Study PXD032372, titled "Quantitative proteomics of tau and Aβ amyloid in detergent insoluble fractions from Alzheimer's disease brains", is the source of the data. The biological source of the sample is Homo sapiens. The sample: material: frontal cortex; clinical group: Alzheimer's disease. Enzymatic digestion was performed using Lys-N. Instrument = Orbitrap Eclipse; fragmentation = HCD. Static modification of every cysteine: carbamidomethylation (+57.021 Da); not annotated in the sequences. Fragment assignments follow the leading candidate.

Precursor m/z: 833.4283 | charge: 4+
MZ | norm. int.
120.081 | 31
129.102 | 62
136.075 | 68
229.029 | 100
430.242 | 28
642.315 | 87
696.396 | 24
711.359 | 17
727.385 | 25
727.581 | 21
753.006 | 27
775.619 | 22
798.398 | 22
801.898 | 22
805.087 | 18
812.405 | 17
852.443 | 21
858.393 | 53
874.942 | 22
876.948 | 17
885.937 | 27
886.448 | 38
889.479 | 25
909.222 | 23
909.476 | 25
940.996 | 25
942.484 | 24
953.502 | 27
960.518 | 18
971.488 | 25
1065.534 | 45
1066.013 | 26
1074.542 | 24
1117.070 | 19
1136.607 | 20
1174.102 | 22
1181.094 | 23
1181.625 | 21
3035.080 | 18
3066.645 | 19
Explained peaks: no ion series assigned
Top hit: unassigned